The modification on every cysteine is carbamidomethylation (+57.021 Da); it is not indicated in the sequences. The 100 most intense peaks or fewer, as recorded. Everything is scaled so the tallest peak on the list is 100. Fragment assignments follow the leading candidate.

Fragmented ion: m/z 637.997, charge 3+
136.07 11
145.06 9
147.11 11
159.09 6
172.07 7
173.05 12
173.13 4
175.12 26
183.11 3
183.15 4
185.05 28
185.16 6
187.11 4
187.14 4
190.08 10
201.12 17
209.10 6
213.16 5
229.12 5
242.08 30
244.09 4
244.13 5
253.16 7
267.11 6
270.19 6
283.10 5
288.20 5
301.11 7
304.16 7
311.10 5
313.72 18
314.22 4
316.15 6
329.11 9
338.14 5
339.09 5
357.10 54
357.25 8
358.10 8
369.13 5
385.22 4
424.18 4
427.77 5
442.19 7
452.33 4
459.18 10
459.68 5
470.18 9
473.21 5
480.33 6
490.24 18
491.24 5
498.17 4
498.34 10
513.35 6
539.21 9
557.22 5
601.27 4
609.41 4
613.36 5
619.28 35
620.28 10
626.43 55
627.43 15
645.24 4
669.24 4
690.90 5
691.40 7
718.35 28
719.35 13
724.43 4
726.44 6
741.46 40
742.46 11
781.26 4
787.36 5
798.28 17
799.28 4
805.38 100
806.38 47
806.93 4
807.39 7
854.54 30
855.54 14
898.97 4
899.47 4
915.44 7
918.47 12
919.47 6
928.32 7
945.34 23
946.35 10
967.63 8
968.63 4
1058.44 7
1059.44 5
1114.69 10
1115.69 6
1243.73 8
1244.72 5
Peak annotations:
- 145.06: a2
- 147.11: y1
- 173.05: b2
- 283.10: b3-H2O
- 301.11: b3
- 313.72: y5++
- 314.22: y5++ M+1
- 338.14: AHE internal
- 357.25: y3
- 369.13: CAH internal
- 385.22: DLR internal
- 427.77: y7++
- 480.33: LRPL internal
- 498.17: CAHE internal
- 513.35: y4
- 609.41: y5-NH3
- 613.36: y10-H2O++
- 626.43: y5
- 627.43: y5 M+1
- 669.24: b6
- 690.90: y11++
- 691.40: y11++ M+1
- 724.43: y6-NH3
- 741.46: y6
- 742.46: y6 M+1
- 798.28: b7
- 799.28: b7 M+1
- 854.54: y7
- 855.54: y7 M+1
- 898.97: y15++
- 899.47: y15++ M+1
- 928.32: b8-NH3
- 945.34: b8
- 946.35: b8 M+1
- 967.63: y8
- 968.63: y8 M+1
- 1058.44: b9
- 1059.44: b9 M+1
- 1114.69: y9
- 1115.69: y9 M+1
- 1243.73: y10
Plausible peptides:
* N(deam)GQCAHEFILDLRPLK [95%]
Elemental formula: C84H134N24O25S | Explained intensity: 38% | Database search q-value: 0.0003 | Stretches of unproven order: C4-A5, P14-L15

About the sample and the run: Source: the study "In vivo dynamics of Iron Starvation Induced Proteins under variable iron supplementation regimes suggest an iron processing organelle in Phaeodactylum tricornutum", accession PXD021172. The material is from Phaeodactylum tricornutum. Sample conditions: material: cells. The sample was digested using trypsin. The instrument in this experiment was Q Exactive Plus.